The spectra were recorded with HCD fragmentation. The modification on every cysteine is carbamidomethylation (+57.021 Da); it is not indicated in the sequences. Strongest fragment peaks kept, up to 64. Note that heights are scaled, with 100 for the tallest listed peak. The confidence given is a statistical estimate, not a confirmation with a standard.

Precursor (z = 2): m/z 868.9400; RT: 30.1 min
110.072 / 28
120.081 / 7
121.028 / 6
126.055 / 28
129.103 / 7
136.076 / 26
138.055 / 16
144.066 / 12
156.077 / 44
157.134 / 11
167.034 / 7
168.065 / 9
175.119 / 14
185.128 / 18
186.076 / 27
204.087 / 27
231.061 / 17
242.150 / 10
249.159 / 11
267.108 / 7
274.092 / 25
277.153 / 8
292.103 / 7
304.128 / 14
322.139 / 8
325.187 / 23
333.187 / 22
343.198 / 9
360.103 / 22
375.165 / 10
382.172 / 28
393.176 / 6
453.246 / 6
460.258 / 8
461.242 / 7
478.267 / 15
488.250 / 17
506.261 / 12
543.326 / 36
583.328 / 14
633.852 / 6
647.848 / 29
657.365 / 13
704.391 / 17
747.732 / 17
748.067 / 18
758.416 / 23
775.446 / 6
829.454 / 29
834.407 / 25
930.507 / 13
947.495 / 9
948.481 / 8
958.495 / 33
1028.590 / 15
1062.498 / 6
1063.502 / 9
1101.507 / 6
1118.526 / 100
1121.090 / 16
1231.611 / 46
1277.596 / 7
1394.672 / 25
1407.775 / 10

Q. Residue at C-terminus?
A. R, arginine.

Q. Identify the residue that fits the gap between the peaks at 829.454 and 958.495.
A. The residue matching the gap of 129.041 is glutamate (E), residue mass 129.043.

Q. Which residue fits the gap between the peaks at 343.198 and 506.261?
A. For a gap of 163.063, the match is tyrosine (Y), with residue mass 163.063.

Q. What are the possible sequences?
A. LAGTYICEATNPIGTR (confident)

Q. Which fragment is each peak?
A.
136.076  imm. Y
157.134  a2
175.119  y1
185.128  b2
242.150  b3
249.159  int. YI-CO
277.153  int. YI
304.128  int. GTY-H2O
322.139  int. GTY
325.187  b4-H2O
333.187  y3
343.198  b4
393.176  int. AGTY
478.267  a5
488.250  b5-H2O
506.261  b5
543.326  y5
657.365  y6
758.416  y7
829.454  y8
958.495  y9
1062.498  b10-H2O
1101.507  y10-NH3
1118.526  y10
1231.611  y11
1394.672  y12

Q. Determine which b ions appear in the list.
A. b2, b3, b4 and b5.